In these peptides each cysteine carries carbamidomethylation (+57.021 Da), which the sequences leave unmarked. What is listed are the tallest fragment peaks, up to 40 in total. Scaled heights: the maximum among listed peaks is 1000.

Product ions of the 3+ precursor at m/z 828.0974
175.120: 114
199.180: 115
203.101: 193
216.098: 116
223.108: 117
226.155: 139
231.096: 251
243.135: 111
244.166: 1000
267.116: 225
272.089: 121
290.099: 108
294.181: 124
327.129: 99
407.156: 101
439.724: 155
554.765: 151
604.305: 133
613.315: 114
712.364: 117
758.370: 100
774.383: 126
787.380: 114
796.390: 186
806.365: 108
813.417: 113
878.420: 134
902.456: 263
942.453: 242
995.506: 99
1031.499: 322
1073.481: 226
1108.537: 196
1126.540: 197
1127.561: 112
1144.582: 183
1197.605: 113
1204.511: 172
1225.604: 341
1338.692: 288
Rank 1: TEPIRTDEPSVLIESQEQSVPK
Reliability: 90%
PTMs: none; Elemental formula: C106H176N28O40; Calculated mass: 2481.2599 Da; Precursor error: +4.2 ppm; Backbone bonds with an ion: 9 of 21; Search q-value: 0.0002; Source protein: SWI/SNF chromatin remodeling complex subunit swsn-7 (swsn-7, Q09441); Residues whose order the peaks leave open: T1-E2, P3-D7, P9-S10, S15-V20, P21-K22
What each peak is:
- y2+, 244.166
- b11+, 1225.604
- y9+, 1031.499
- b12+, 1338.692
- y8+, 902.456
- b2+, 231.096
- b8+, 942.453
- b10+, 1126.540
- b10-H2O+, 1108.537
- a2+, 203.101
- b7-NH3+, 796.390
- y10+, 1144.582
- b10-H2O++, 554.765
- y2-H2O+, 226.155
- b11-H2O++, 604.305
- int. PIRTDE, 712.364
- int. SQ, 216.098
- b11++, 613.315
- a11+, 1197.605
- b7+, 813.417
- y10-NH3+, 1127.561
- int. IE, 243.135

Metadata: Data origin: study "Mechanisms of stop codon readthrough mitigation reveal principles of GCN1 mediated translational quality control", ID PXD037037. Species in the dataset: Caenorhabditis elegans and Homo sapiens. Enzyme: trypsin. MS/MS on Q Exactive HF, fragmentation by HCD.